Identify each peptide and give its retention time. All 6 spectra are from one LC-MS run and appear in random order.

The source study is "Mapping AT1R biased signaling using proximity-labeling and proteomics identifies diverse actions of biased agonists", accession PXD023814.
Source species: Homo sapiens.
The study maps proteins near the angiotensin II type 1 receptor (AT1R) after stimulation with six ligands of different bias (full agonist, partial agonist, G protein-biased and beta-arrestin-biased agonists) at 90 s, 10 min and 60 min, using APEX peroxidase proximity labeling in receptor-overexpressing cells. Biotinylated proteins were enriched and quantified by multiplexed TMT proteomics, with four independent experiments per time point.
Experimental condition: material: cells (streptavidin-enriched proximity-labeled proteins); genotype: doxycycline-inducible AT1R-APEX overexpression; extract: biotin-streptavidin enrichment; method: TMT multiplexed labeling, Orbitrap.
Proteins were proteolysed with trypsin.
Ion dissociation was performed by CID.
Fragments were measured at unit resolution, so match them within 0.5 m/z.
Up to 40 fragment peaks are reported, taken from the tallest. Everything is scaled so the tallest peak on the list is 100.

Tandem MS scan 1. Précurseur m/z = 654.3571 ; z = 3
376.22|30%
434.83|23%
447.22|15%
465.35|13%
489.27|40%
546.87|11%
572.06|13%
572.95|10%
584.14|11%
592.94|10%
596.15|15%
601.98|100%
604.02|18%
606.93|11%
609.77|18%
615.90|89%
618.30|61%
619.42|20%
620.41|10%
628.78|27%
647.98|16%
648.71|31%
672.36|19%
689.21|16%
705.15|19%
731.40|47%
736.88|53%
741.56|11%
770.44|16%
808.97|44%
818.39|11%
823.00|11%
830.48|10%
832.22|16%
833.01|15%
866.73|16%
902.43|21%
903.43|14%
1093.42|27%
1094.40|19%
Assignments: y1 = 376.22 | y5^2 = 434.83 | y2 = 489.27 | b8-18^2 = 606.93 | b8^2 = 615.90 | y3 = 618.30 | y3 isotope = 619.42 | y8^2 = 628.78 | b9^2 = 672.36 | b4 = 705.15 | y4 = 731.40 | b10^2 = 736.88 | b5 = 818.39 | b7 = 1093.42 | b7 isotope = 1094.40
Candidates:
1) [TMT6plex]-AFQELC[Carbamidomethyl]DHLELK[TMT6plex]: confident
RT (min): 56.0

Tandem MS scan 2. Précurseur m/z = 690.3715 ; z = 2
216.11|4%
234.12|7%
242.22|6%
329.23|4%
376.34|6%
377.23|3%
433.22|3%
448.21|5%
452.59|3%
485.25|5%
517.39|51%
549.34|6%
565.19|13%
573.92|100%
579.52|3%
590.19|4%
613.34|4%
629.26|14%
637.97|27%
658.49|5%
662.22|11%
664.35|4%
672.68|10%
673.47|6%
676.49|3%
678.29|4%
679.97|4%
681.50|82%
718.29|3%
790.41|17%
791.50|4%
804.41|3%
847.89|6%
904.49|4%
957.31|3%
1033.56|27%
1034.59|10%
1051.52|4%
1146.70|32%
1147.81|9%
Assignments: y2-18 = 216.11 | y2 = 234.12 | y3-18 = 329.23 | b1 = 377.23 | b2 = 448.21 | b3 = 549.34 | y5 = 590.19 | b4 = 662.22 | precursor-18^2 = 681.50 | y6 = 718.29 | b5 = 790.41 | b5 isotope = 791.50 | b6 = 904.49 | b7 = 1033.56 | b7 isotope = 1034.59 | b8 = 1146.70 | b8 isotope = 1147.81
Candidates:
1) [TMT6plex]-FATLQNELQS: confident
RT (min): 45.9

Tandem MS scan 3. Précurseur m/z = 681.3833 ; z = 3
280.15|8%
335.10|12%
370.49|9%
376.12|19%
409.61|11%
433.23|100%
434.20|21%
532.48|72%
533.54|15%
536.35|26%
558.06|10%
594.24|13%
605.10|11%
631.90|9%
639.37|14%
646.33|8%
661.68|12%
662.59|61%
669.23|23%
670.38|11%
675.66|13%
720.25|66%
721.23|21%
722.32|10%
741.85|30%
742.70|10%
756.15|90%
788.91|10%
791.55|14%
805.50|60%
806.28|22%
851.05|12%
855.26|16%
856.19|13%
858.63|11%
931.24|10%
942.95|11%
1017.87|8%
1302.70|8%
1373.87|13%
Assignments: y4^2 = 335.10 | y1 = 376.12 | y2 = 433.23 | y2 isotope = 434.20 | y3 = 532.48 | y3 isotope = 533.54 | b9^2 = 594.24 | b3 = 605.10 | y11^2 = 661.68 | y4 = 669.23 | y4 isotope = 670.38 | precursor-18^3 = 675.66 | b4 = 720.25 | b4 isotope = 721.23 | b12^2 = 756.15 | b13^2 = 805.50 | y6 = 855.26 | b10 = 1302.70
Candidates:
1) [TMT6plex]-LFDDPLSAVDAHVGK[TMT6plex]: confident
RT (min): 70.0

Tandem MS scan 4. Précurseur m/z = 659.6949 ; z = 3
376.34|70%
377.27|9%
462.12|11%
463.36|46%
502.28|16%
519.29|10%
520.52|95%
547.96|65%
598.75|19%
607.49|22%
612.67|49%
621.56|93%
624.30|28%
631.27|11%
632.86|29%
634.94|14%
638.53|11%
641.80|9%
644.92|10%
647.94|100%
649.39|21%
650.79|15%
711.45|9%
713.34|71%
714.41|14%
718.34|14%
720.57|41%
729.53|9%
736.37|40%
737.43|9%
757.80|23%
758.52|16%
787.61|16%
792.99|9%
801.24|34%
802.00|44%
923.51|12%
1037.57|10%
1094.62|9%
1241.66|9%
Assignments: y1 = 376.34 | y1 isotope = 377.27 | y2 = 463.36 | y3-18 = 502.28 | y3 = 520.52 | b9^2 = 547.96 | b10-18^2 or b4 = 612.67 | b10^2 = 621.56 | y10^2 = 632.86 | y4 = 649.39 | b5 = 713.34 | b5 isotope = 714.41 | y5-18 = 718.34 | b12-18^2 = 720.57 | b12^2 = 729.53 | y5 = 736.37 | y5 isotope = 737.43 | b13^2 = 757.80 | b14^2 = 801.24 | b7 = 923.51 | b8 = 1037.57 | b9 = 1094.62 | b10 = 1241.66
Candidates:
1) [TMT6plex]-PADVTPLNGFSEGSK[TMT6plex]: confident
RT (min): 43.4

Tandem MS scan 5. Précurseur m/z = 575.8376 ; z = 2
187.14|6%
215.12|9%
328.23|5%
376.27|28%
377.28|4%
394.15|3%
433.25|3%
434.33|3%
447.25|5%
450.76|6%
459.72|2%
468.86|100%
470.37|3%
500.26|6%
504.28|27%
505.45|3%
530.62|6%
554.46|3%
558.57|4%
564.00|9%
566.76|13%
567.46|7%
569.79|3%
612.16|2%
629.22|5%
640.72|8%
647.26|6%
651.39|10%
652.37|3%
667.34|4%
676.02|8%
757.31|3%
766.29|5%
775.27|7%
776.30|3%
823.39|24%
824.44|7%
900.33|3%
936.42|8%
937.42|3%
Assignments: a2 = 187.14 | b2 = 215.12 | b3 = 328.23 | y1 = 376.27 | y1 isotope = 377.28 | y6^2 = 468.86 | b5 = 500.26 | y2 = 504.28 | y2 isotope = 505.45 | precursor-18^2 = 566.76 | b6-18 = 629.22 | b6 = 647.26 | y3 = 651.39 | y3 isotope = 652.37 | b7-18 = 757.31 | y4 = 766.29 | b7 = 775.27 | b7 isotope = 776.30 | y5 = 823.39 | y5 isotope = 824.44 | y6 = 936.42 | y6 isotope = 937.42
Candidates:
1) TIIGDFQK[TMT6plex]: confident
RT (min): 24.5

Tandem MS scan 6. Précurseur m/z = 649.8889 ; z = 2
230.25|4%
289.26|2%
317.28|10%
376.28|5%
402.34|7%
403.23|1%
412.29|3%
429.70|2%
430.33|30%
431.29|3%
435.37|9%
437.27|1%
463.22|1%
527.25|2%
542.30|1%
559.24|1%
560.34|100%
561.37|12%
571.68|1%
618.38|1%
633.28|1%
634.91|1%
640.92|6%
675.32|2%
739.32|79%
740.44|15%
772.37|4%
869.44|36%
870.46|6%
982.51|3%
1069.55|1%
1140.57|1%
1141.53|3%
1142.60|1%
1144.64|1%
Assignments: a1 = 289.26 | b1 = 317.28 | y1 = 376.28 | a2 = 402.34 | b2-18 = 412.29 | b2 = 430.33 | b2 isotope = 431.29 | y6^2 = 435.37 | y2 = 463.22 | b3 = 527.25 | y3 = 560.34 | y3 isotope = 561.37 | precursor-18^2 = 640.92 | b5 = 739.32 | b5 isotope = 740.44 | y5 = 772.37 | y6 = 869.44 | y6 isotope = 870.46 | y7 = 982.51
Candidates:
1) [TMT6plex]-SLPPDPSK[TMT6plex]: confident
RT (min): 13.7